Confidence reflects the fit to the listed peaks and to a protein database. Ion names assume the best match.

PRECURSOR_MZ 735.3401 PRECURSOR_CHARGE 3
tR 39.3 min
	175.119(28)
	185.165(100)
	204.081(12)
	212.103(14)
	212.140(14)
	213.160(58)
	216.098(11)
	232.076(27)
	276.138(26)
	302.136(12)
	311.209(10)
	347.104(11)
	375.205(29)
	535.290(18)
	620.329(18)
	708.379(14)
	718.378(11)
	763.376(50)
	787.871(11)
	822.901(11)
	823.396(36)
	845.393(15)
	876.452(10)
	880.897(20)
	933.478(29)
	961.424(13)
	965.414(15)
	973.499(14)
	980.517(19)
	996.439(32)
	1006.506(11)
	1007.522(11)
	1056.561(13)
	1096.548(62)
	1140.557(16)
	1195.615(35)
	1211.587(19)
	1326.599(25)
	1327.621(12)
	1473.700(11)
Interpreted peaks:
| m/z | ion |
|---|---|
| 535.290 | y4 |
| 980.517 | y8 |
| 1140.557 | y9 +C[Carbamidomethyl] |
| 1211.587 | y10 +A |
| 1326.599 | y11 +D |
| 1473.700 | y12 +F |
| 787.871 | y13++ +T |
| 845.393 | y14++ +D |
| 880.897 | y15++ +A |
| 996.439 | y17++ +AC[Carbamidomethyl] |
| 213.160 | b2 +IV |
| 965.414 | b17++ |
| 185.165 | a2 |
| 347.104 | C[Carbamidomethyl]AD internal |
Candidate sequences:
1. IVAC[Carbamidomethyl]ADTFDAC[Carbamidomethyl]TSTRPYQK, probability 0.99
Elemental formula: C93H146N26O32S2; Theoretical neutral mass: 2203.0038 Da; Error: -2.4 ppm; Bonds covered: 11 of 18; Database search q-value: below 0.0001; Protein match: HAMP domain/HD domain protein (MXAN_2061, Q1DAN3); Location: 501-519; Protein's organism: Myxococcus xanthus; Observed mass: 2202.998 Da; Residues whose order the peaks leave open: I1-V2, A3-C4, T12-R15, P16-Y17, Q18-K19

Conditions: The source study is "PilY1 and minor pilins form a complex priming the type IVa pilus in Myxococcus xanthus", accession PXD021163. Organism of origin: Myxococcus xanthus DK 1622. Sample conditions: strain: DK1622 derivative. Digestion was done with trypsin. Data acquired on Q Exactive.